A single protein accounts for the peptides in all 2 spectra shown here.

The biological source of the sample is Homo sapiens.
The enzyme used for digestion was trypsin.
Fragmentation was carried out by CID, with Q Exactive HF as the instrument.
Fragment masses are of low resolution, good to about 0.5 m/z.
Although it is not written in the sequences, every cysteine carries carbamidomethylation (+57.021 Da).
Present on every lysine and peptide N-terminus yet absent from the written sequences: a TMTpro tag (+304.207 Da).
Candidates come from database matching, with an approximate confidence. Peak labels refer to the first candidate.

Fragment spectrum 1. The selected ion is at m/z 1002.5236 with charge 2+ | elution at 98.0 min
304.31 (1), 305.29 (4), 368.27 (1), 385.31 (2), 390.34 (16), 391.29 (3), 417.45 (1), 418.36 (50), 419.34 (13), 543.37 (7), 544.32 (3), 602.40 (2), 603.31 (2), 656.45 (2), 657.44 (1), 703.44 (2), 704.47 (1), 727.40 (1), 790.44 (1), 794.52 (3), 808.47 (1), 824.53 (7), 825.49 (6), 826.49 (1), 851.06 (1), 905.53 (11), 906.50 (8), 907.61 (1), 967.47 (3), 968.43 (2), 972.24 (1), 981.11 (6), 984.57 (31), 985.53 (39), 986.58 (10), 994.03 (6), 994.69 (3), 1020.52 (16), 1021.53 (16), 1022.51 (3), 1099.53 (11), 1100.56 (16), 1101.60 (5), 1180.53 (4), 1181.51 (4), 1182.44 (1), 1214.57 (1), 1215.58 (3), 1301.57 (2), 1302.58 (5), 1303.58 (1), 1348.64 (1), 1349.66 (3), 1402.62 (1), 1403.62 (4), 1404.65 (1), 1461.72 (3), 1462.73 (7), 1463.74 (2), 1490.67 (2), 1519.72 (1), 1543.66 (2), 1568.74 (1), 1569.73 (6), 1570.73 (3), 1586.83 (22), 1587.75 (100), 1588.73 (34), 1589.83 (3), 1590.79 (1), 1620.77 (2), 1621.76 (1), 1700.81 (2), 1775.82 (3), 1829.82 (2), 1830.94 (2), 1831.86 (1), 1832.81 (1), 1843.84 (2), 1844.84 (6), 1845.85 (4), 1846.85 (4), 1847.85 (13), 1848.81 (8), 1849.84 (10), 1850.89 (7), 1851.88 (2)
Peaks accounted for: y3 = 385.31 | a1 = 390.34 | b1 = 418.36 | b1 iso1 = 419.34 | y5 = 543.37 | y5 iso1 = 544.32 | y6 = 656.45 | y8 = 824.53 | b6 = 905.53 | y9-NH3 = 967.47 | y9-NH3 iso1 = 968.43 | y9 = 984.57 | b7 = 1020.52 | y10 = 1099.53 | b8 = 1180.53 | y12 = 1301.57 | b10 = 1348.64 | b11 = 1461.72 | y15-NH3 = 1569.73 | y15-NH3 iso1 = 1570.73 | y15 = 1586.83
Candidate: LPSTSDDCPAIGTPLR - 99%

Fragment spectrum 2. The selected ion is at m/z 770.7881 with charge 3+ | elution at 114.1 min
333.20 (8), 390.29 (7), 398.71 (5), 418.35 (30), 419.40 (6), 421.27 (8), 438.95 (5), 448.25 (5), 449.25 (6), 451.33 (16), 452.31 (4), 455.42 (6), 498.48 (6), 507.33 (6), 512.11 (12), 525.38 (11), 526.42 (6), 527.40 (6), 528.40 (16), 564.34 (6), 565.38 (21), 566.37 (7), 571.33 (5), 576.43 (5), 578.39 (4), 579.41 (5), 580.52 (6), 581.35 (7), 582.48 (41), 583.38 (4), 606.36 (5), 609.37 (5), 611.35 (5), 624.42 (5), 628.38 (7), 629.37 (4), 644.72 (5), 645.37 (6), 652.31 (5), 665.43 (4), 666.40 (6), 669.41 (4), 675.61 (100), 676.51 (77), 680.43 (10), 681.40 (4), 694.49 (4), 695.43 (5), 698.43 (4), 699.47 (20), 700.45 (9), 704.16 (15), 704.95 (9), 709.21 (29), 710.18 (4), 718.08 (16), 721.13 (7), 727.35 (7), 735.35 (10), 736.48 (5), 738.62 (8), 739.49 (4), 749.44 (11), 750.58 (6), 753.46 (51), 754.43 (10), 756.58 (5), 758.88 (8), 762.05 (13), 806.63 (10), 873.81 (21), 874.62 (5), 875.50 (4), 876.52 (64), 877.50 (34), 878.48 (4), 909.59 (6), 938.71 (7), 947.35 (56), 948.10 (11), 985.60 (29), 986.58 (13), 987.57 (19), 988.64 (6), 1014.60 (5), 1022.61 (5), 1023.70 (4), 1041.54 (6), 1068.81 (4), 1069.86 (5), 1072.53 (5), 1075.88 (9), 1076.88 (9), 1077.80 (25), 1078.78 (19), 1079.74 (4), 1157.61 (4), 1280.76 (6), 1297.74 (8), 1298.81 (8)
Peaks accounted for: b1 = 418.35 | b1 iso1 = 419.40 | y1 = 451.33 | y1 iso1 = 452.31 | b7++ = 512.11 | y2 = 565.38 | y2 iso1 = 566.37 | y8++ = 579.41 | b3 = 628.38 | y3 = 680.43 | b4 = 699.47 | b4 iso1 = 700.45 | b11-H2O++ = 709.21 | b11++ = 718.08 | y12++ = 806.63 | b14++ = 873.81 | y5 = 876.52 | y5 iso1 = 877.50 | b6 = 909.59 | y15++ = 947.35 | b7 = 1022.61 | b7 iso1 = 1023.70 | y8 = 1157.61 | b10 = 1297.74 | b10 iso1 = 1298.81
Candidate: LPIAPLIMGSHPVDNK - 99%

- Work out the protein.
  Mediator of RNA polymerase II transcription subunit 1 (MED1, Q15648).